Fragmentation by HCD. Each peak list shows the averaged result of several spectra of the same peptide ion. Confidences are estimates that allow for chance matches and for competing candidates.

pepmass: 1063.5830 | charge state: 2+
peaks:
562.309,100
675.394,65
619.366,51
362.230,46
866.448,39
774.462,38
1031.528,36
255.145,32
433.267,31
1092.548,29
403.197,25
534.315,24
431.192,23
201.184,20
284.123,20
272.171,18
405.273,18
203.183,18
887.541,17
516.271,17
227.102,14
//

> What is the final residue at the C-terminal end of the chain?
R = arginine.

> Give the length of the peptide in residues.
Number of residues: 17.

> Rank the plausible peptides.
(+304.21)-GAELVLFPEGFIGGYPR, 99%

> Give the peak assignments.
m/z 227.102: int. PE
m/z 255.145: y2-NH3
m/z 272.171: y2
m/z 284.123: int. PEG
m/z 362.230: b1
m/z 405.273: a2
m/z 431.192: int. FPEG
m/z 433.267: b2
m/z 534.315: a3
m/z 562.309: b3
m/z 675.394: b4
m/z 774.462: b5
m/z 866.448: y8
m/z 887.541: b6
m/z 1092.548: y10

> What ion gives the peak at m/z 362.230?
Peak at m/z 362.230, assigned b1: the first residue (G), charge 1+.

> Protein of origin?
Nitrilase 1 (NIT1, P32961), residues 57 to 73.

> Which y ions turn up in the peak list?
y2, y8 and y10.